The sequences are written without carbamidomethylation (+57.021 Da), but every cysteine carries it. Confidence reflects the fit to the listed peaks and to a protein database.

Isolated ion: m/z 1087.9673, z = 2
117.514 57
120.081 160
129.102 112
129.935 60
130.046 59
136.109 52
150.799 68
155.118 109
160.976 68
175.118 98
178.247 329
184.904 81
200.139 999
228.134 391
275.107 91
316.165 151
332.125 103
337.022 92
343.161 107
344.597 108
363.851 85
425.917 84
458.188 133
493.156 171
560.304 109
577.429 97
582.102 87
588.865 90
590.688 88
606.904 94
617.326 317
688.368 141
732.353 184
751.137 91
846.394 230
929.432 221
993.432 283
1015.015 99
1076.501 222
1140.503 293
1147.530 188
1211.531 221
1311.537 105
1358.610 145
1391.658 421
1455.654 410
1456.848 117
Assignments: 560.30 [y5]; 617.33 [y6]; 732.35 [y7]; 846.39 [y8]; 993.43 [y9]; 1140.50 [y10]; 1211.53 [y11]; 1358.61 [y12]; 1455.65 [y13]; 228.13 [b2]; 343.16 [b3]; 458.19 [b4]; 129.10 [y1-H2O]; 929.43 [y9-CH4SO]; 1076.50 [y10-CH4SO]; 1391.66 [y13-CH4SO]; 1311.54 [b11-H2O]; 200.14 [a2]; 316.17 [int. PFA]; 493.16 [int. DDFD]; 120.08 [imm. F]
Match: NIDDFDPFAFM(ox)NDGGDIQK (very high)
Precursor error: -2.9 ppm; Share of listed intensity explained: 67%

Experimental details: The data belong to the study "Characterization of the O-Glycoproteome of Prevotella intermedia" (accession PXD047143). Organism(s): Prevotella intermedia ATCC 25611 = DSM 20706. Recorded for this sample: strain: ATCC 25611. Proteins were proteolysed with trypsin. Run on Orbitrap Fusion Lumos.